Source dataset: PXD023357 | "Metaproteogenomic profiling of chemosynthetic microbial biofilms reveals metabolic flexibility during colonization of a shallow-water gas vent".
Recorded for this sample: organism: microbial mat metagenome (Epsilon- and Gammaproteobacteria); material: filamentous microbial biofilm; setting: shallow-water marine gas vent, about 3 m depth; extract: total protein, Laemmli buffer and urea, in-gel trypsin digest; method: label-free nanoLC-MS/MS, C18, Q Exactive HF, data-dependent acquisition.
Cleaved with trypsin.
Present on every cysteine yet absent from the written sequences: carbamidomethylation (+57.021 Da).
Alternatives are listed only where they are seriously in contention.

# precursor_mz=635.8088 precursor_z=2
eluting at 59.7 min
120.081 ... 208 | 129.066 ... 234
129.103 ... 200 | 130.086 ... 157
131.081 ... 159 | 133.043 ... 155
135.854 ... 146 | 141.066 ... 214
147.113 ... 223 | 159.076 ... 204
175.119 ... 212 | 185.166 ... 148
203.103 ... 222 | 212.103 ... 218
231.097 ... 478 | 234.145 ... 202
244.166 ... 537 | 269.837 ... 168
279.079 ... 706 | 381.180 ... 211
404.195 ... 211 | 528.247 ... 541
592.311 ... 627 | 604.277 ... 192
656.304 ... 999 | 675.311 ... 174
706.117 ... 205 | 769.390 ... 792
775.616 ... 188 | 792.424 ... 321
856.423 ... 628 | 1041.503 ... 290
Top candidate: GTAGQSLGAFM(ox)SK
Match confidence: 0.99
Elemental formula: C53H87N15O19S | Calculated mass: 1269.6023 Da | Mass error: +0.6 ppm | Matched intensity: 63% | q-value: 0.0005 | Measured neutral mass: 1269.603 Da | Order taken from the database: G1-T2, G4-Q5, G8-A9
What each peak is: 120.08: imm F | 129.07: int. AG | 129.10: y1-H2O | 130.09: y1-NH3 | 131.08: a2 | 141.07: b2-H2O | 147.11: y1 | 159.08: b2 | 212.10: b3-H2O | 234.15: y2 | 381.18: y3 | 528.25: y4 | 592.31: y6-CH4SO | 656.30: y6 | 769.39: y7 | 792.42: y8-CH4SO | 856.42: y8 | 1041.50: y10